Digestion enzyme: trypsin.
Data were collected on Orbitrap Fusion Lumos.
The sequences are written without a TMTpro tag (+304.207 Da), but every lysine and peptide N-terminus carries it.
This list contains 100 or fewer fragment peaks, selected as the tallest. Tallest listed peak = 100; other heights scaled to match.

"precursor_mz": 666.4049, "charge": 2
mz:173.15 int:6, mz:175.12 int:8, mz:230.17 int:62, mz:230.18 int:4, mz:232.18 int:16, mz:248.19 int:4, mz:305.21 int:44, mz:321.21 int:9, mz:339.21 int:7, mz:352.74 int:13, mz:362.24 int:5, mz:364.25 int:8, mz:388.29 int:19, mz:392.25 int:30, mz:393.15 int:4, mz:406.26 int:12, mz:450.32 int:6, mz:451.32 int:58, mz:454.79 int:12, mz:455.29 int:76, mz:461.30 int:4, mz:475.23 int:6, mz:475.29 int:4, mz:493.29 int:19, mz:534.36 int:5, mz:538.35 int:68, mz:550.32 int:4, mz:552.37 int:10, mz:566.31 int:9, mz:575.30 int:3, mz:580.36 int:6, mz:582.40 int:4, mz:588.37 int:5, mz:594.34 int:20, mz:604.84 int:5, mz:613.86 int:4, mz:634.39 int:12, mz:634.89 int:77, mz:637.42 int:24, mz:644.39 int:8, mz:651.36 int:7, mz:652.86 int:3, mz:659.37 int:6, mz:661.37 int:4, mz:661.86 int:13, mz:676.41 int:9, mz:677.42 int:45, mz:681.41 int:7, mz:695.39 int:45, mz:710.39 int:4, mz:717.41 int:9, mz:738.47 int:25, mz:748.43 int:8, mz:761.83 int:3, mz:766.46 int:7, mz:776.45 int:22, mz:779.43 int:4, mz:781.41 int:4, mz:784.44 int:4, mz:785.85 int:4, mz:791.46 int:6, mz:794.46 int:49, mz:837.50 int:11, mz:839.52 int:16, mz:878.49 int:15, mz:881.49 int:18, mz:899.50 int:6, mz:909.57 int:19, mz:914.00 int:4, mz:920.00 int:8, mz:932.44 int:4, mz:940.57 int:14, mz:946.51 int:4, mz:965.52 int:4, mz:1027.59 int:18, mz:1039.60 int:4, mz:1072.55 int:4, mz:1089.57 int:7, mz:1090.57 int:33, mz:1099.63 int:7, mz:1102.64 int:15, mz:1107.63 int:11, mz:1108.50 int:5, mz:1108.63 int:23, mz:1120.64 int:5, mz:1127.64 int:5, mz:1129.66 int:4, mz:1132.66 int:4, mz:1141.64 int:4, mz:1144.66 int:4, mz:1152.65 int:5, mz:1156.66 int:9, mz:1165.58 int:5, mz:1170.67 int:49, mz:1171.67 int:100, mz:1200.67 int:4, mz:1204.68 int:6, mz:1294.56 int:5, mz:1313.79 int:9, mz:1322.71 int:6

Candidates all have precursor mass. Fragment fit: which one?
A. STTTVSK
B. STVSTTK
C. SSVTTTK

Choice A (STTTVSK).

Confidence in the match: near certain
Fragment ions:
  305.21 whole tag
  364.25 a1+
  392.25 b1+
  451.32 y1+
  475.29 b2-H2O+
  493.29 b2+
  538.35 y2+
  594.34 b3+
  637.42 y3+
  695.39 b4+
  738.47 y4+
  766.46 a5+
  776.45 b5-H2O+
  794.46 b5+
  839.52 y5+
  881.49 b6+
  940.57 y6+